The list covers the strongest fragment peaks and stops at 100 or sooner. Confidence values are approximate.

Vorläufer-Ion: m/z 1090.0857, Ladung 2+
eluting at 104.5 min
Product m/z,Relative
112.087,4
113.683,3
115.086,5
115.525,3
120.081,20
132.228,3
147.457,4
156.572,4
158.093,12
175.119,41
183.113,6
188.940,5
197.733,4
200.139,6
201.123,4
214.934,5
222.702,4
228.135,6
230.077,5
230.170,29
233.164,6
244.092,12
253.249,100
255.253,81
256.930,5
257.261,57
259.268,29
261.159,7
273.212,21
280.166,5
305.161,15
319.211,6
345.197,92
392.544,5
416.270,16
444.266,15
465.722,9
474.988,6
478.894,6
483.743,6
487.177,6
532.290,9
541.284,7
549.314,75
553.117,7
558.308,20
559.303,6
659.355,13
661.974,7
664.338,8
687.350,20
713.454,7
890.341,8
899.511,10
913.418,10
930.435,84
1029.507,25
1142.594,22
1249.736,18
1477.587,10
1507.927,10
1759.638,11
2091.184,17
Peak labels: immonium R-NH3 (112.087), immonium F (120.081), y1-NH3+ (158.093), y1+ (175.119), internal NI-CO (200.139), internal NI (228.135), internal DN (230.077), whole tag (230.170), internal LF-CO (233.164), internal NE (244.092), internal LF (261.159), y2-NH3+ (305.161), b1+ (345.197), a2+ (416.270), b2+ (444.266), internal NEQD (487.177), y4-NH3+ (532.290), b3-NH3+ (541.284), y4+ (549.314), b3+ (558.308), a4+ (659.355), y5+ (664.338), b4+ (687.350), b6+ (930.435), b7+ (1029.507), b8+ (1142.594), y10+ (1249.736)
Top hit: [TMT6plex]-DVNEQDVLLFIDNIFR
Match confidence: secure
Mods: a TMT 6/10/11-plex tag on the N-terminus; Chemical formula: C96[13C]4H156N23[15N]O30; Share of listed intensity explained: 55%; Cleavages seen: 10 of 15; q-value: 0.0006; Order taken from the database: Q5-D6, L9-I11, N13-F15

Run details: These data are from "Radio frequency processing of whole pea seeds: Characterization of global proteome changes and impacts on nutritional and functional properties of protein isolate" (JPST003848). The biological material was derived from Lathyrus oleraceus subsp. oleraceus. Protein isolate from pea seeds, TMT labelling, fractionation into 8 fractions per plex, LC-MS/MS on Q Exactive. Experimental condition: material: seed protein isolate. The protease used was trypsin. MS instrument: Q Exactive.